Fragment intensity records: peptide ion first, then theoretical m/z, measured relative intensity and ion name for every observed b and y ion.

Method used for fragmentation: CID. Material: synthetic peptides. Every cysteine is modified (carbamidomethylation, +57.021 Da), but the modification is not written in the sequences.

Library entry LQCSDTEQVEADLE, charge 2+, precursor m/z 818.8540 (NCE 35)
242.1499;0.020(b2) 261.1445;0.079(y2) 376.1714;0.089(y3) 402.1806;0.029(b3)
447.2086;0.167(y4) 489.2126;0.049(b4) 576.2512;0.616(y5) 604.2396;0.148(b5)
675.3196;0.377(y6) 705.2872;0.164(b6) 803.3781;0.369(y7) 834.3298;0.216(b7)
932.4207;0.142(y8) 962.3884;0.384(b8) 1033.4684;0.124(y9) 1061.4568;1.000(b9)
1148.4954;0.053(y10) 1190.4994;0.343(b10) 1235.5273;0.015(y11) 1261.5365;0.237(b11)
1376.5635;0.332(b12) 1395.5580;0.007(y12) 1489.6475;0.018(b13) 1523.6166;0.003(y13)

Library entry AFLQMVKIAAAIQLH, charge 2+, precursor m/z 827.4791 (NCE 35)
269.1608;0.222(y2) 332.1969;0.083(b3) 362.2110;0.008(y7++) 397.2194;0.287(y3)
460.2554;0.093(b4) 466.2753;0.018(b8++) 482.8005;0.013(y9++) 501.7939;0.053(b9++)
510.3035;0.409(y4) 532.3348;0.058(y10++) 537.3124;0.129(b10++) 572.8310;0.105(b11++)
581.3406;0.567(y5) 591.2960;0.374(b5) 629.3730;0.229(b12++) 652.3777;0.922(y6)
661.8843;0.098(y12++) 690.3643;0.721(b6) 693.4023;0.234(b13++) 718.4263;0.594(y13++)
723.4148;0.847(y7) 749.9443;0.455(b14++) 818.4593;0.621(b7) 836.4988;0.504(y8)
931.5434;0.799(b8) 964.5938;1.000(y9) 1002.5805;0.660(b9) 1063.6622;0.601(y10)
1073.6176;0.346(b10) 1144.6547;0.693(b11) 1194.7028;0.371(y11) 1257.7388;0.857(b12)
1322.7614;0.083(y12) 1385.7974;0.392(b13) 1435.8453;0.027(y13) 1498.8815;0.889(b14)

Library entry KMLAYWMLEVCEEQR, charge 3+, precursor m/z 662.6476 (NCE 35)
187.1170;0.001(b3++) 216.6137;0.004(y3++) 260.1427;0.025(b2) 303.1775;0.142(y2)
304.1673;0.020(b5++) 361.1503;0.206(y5++) 373.2268;0.040(b3) 397.2069;0.024(b6++)
410.6845;0.234(y6++) 432.2201;0.191(y3) 444.2639;0.141(b4) 462.7271;0.063(b7++)
475.2058;0.090(y7++) 519.2692;0.167(b8++) 531.7479;0.142(y8++) 561.2627;0.347(y4)
583.7905;0.394(b9++) 597.2681;0.162(y9++) 607.3272;0.292(b5) 633.3247;0.656(b10++)
690.3077;0.204(y10++) 713.3400;0.162(b11++) 721.2933;1.000(y5) 771.8394;0.042(y11++)
777.8613;0.154(b12++) 793.4066;0.140(b6) 807.3580;0.029(y12++) 820.3618;0.463(y6)
842.3826;0.233(b13++) 863.9000;0.032(y13++) 906.4119;0.370(b14++) 924.4470;0.212(b7)
929.4202;0.024(y14++) 949.4044;0.286(y7) 1037.5311;0.118(b8) 1062.4884;0.081(y8)
1166.5737;0.213(b9) 1193.5289;0.008(y9) 1265.6421;0.079(b10) 1425.6727;0.005(b11)
1554.7153;0.001(b12) 1683.7579;0.001(b13)

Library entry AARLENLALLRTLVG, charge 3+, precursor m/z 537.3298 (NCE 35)
175.1077;0.038(y2) 271.1583;0.001(b5++) 273.1739;0.001(y5++) 288.1918;0.003(y3)
299.1826;0.006(b3) 328.1797;0.002(b6++) 384.7218;0.017(b7++) 386.2580;0.027(y7++)
389.2395;0.012(y4) 412.2667;0.039(b4) 420.2403;0.061(b8++) 421.7766;0.017(y8++)
476.7823;0.105(b9++) 478.3186;0.005(y9++) 541.3093;0.003(b5) 545.3406;0.028(y5)
599.8613;0.002(y11++) 611.3749;0.032(b11++) 655.3522;0.005(b6) 656.4034;0.004(y12++)
658.4246;0.050(y6) 661.8988;0.036(b12++) 718.4408;1.000(b13++) 734.4539;0.002(y13++)
767.9750;0.044(b14++) 768.4363;0.044(b7) 769.9725;0.009(y14++) 771.5087;0.045(y7)
839.4734;0.019(b8) 842.5458;0.016(y8) 952.5574;0.008(b9) 955.6299;0.001(y9)
1322.7903;0.001(b12)

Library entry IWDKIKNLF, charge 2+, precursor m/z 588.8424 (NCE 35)
166.0863;0.013(y1) 261.1577;0.011(y4++) 272.1499;0.281(b4++) 279.1703;0.085(y2)
300.1707;0.435(b2) 381.7473;0.013(y6++) 393.2133;0.059(y3) 415.1976;0.200(b3)
439.2607;0.077(y7++) 449.7609;0.127(b7++) 506.3029;0.685(b8++) 521.3082;0.288(y4)
532.3004;0.544(y8++) 543.2925;0.167(b4) 634.3923;0.223(y5) 656.3766;0.272(b5)
762.4872;0.287(y6) 784.4716;0.164(b6) 877.5142;1.000(y7) 898.5145;0.313(b7)
1011.5986;0.126(b8) 1063.5935;0.092(y8)

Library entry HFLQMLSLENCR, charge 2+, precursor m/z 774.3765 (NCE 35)
285.1346;0.376(b2) 335.1496;0.042(y2) 398.2187;0.134(b3) 429.2206;0.072(b7++)
446.2213;0.062(y7++) 449.1925;0.197(y3) 526.2772;0.218(b4) 550.2839;0.060(b9++)
575.7708;0.088(y9++) 578.2351;0.267(y4) 607.3054;0.079(b10++) 632.3129;0.078(y10++)
657.3177;0.296(b5) 687.3207;0.125(b11++) 691.3192;0.273(y5) 705.8470;0.071(y11++)
770.4018;0.003(b6) 778.3512;0.071(y6) 857.4338;0.142(b7) 891.4353;0.437(y7)
970.5179;0.195(b8) 1022.4758;0.532(y8) 1099.5604;0.221(b9) 1150.5343;0.485(y9)
1213.6034;0.056(b10) 1263.6184;1.000(y10) 1373.6340;0.051(b11) 1410.6868;0.186(y11)

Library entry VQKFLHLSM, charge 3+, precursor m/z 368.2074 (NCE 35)
150.0583;0.230(y1) 228.1343;0.188(b2) 237.0903;0.072(y2) 244.1203;0.001(y4++)
252.1525;0.010(b4++) 300.6623;0.005(y5++) 350.1744;0.119(y3) 374.1965;0.001(y6++)
377.2239;0.034(b6++) 433.7660;0.117(b7++) 438.2440;0.222(y7++) 477.2820;1.000(b8++)
487.2333;0.086(y4) 502.2733;0.362(y8++) 503.2976;0.022(b4) 600.3174;0.009(y5)
616.3817;0.004(b5) 747.3858;0.010(y6) 753.4406;0.005(b6) 866.5247;0.001(b7)

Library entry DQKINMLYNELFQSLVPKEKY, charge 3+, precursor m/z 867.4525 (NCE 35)
243.1396;0.001(b4++) 244.0928;0.008(b2) 284.1605;0.001(y4++) 300.1610;0.003(b5++)
310.1761;0.035(y2) 332.6869;0.006(y5++) 372.1878;0.029(b3) 382.2211;0.005(y6++)
422.2233;0.008(b7++) 438.7631;0.003(y7++) 439.2187;0.036(y3) 482.2791;0.020(y8++)
485.2718;0.103(b4) 546.3084;0.016(y9++) 560.7764;0.007(b9++) 567.3137;0.035(y4)
599.3148;0.032(b5) 619.8426;0.028(y10++) 625.2977;0.052(b10++) 664.3665;1.000(y5)
676.3846;0.024(y11++) 681.8397;0.017(b11++) 730.3552;0.061(b6) 740.9059;0.026(y12++)
755.3740;0.025(b12++) 763.4349;0.269(y6) 797.9274;0.057(y13++) 819.4033;0.030(b13++)
843.4393;0.092(b7) 876.5189;0.055(y7) 879.4590;0.087(y14++) 919.4613;0.059(b15++)
936.0011;0.106(y15++) 963.5510;0.181(y8) 968.9955;0.146(b16++) 1001.5214;0.097(y16++)
1006.5026;0.073(b8) 1017.5219;0.004(b17++) 1058.5428;0.503(y17++) 1081.5693;0.005(b18++)
1091.6095;0.075(y9) 1115.0848;0.500(y18++) 1120.5455;0.028(b9) 1146.0907;0.137(b19++)
1179.1323;0.256(y19++) 1210.1382;0.075(b20++) 1238.6780;0.089(y10) 1249.5881;0.044(b10)
1351.7620;0.026(y11) 1362.6722;0.050(b11) 1480.8046;0.007(y12) 1509.7406;0.024(b12)
1594.8475;0.011(y13) 1637.7992;0.006(b13) 1724.8312;0.001(b14) 1757.9109;0.003(y14)
1837.9153;0.002(b15) 1870.9949;0.001(y15) 1936.9838;0.015(b16)